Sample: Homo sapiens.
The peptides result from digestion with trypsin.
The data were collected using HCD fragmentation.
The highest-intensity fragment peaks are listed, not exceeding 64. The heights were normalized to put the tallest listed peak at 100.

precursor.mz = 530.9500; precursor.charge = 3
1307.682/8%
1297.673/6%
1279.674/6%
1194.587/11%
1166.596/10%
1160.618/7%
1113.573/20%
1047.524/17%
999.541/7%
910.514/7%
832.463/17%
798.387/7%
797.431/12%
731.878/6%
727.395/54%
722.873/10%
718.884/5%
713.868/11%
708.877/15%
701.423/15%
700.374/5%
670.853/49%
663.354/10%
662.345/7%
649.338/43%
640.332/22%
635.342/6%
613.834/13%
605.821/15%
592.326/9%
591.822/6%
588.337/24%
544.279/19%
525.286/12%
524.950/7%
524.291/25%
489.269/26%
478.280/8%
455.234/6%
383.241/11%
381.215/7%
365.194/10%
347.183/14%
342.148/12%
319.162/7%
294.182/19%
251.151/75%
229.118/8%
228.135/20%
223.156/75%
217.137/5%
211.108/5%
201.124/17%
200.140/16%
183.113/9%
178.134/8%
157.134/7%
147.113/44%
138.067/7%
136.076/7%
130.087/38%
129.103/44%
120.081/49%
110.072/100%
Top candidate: HLNINAIRDYSFK, probability 99%
Elemental formula: C72H111N21O20
Precursor mass error: -2.0 ppm
Source protein: Leucine-rich repeat and immunoglobulin-like domain-containing nogo receptor-interacting protein 1 (LINGO1, Q96FE5)
Residues: 224-236
Order not fixed by the main ion series: I7-D9
Explained peaks: y1 +K at 147.113 | y2 +F at 294.182 | y3 +S at 381.215 | y4 +Y at 544.279 | y9 at 1113.573 | y10++ +I at 613.834 | y11++ +N at 670.853 | y12++ +L at 727.395 | b2 +HL at 251.151 | b3 +N at 365.194 | b4 +I at 478.280 | b5 +N at 592.326 | b6 +A at 663.354 | b9++ +IRD at 524.291 | b10++ +Y at 605.821 | b11 +S at 1297.673 | b11++ at 649.338 | b12++ +F at 722.873 | y1-H2O at 129.103 | y1-NH3 at 130.087 | y6-NH3 at 798.387 | y11-NH3++ at 662.345 | y12-NH3++ at 718.884 | b3-H2O at 347.183 | b11-H2O++ at 640.332 | b12-H2O++ at 713.868 | a2 at 223.156 | prec-H2O+++ at 524.950 | int LN-CO at 200.140 | int LN at 228.135 | imm H at 110.072 | imm F at 120.081 | imm Y at 136.076 | prec-H2O+++ M+1 at 525.286